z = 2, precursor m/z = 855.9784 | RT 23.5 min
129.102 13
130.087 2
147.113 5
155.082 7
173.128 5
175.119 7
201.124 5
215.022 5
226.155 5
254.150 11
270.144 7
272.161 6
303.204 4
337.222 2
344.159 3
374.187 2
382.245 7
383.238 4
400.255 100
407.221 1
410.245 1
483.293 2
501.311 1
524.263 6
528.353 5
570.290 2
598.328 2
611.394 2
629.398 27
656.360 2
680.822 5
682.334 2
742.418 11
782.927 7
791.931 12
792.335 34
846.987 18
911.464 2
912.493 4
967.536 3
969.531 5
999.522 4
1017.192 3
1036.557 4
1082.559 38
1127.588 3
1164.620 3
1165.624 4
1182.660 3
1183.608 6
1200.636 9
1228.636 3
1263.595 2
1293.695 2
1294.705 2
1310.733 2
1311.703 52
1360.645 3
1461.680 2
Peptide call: VTSLQGRPQDTKPGVK
Certainty: 99%
Mods: none | Elemental formula: C73H127N23O24 | Matched intensity: 68% | Precursor neutral mass: 1709.942 Da | Order taken from the database: V1-T2, S3-Q5, G6-R7, P8-Q9, G14-V15
What each peak is: 147.113 y1+, 303.204 y3+, 400.255 y4+, 528.353 y5+, 629.398 y6+, 969.531 y9+, 1182.660 y11+, 201.124 b2+, 742.418 b7+, 967.536 b9+, 1082.559 b10+, 1183.608 b11+, 1311.703 b12+, 656.360 b12++, 782.927 b15++, 129.102 y1-H2O+, 130.087 y1-NH3+, 382.245 y4-H2O+, 611.394 y6-H2O+, 1165.624 y11-NH3+, 270.144 b3-H2O+, 1293.695 b12-H2O+, 173.128 a2+, 155.082 internal PG, 226.155 internal KP, 254.150 internal PGV, 570.290 internal PQDTK, 1294.705 b12-H2O+ 13C

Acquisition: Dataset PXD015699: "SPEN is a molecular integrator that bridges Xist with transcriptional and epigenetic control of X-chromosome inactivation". Species of origin: Mus musculus. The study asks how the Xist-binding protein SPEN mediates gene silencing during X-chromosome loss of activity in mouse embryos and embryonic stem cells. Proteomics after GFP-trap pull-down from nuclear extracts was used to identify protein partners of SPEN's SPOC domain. The sample: material: nuclear extract; extract: GFP-trap immunoprecipitate. Digestion: trypsin. Instrument used: Q Exactive HF-X. Fragmentation used: HCD.